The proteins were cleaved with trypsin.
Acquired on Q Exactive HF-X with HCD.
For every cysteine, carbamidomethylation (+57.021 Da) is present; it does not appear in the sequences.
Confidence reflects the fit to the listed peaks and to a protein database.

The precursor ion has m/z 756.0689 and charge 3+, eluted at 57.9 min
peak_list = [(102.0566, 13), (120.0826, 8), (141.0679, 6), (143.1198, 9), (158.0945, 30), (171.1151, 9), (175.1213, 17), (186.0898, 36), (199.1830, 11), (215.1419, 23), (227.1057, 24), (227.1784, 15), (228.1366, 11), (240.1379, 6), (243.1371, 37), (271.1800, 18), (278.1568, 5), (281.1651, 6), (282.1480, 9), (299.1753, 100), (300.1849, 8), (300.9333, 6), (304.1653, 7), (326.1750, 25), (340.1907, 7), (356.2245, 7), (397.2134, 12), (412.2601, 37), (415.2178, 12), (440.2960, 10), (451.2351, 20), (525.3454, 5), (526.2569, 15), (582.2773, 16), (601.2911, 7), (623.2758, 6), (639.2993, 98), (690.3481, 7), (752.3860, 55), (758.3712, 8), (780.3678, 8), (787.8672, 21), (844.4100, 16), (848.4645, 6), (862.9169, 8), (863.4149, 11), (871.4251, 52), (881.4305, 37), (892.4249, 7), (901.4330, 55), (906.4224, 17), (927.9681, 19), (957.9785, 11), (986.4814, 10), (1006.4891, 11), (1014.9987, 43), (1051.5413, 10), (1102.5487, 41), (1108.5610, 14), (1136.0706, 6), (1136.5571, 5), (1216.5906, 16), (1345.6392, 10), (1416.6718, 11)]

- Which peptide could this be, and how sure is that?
    NALILPEVAENPVSEFQHMK - secure

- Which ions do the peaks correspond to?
  102.0566 is immonium E; 120.0826 is immonium F; 158.0945 is a2; 186.0898 is b2; 271.1800 is a3; 278.1568 is y2; 281.1651 is b3-18; 282.1480 is b3-17; 299.1753 is b3; 326.1750 is internal PEV; 340.1907 is internal LPE; 397.2134 is internal PEVA; 412.2601 is b4; 415.2178 is y3; 525.3454 is b5; 526.2569 is internal PEVAE; 690.3481 is y5; 758.3712 is y13(2+); 862.9169 is y15-17(2+); 863.4149 is y15-17(2+) 13C; 871.4251 is y15(2+); 906.4224 is y7; 927.9681 is y16(2+); 1051.5413 is b19-18(2+); 1102.5487 is y9; 1216.5906 is y10; 1345.6392 is y11; 1416.6718 is y12

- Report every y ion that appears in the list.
  y2, y3, y5, y7, y9, y10, y11, y12, y13, y15 and y16.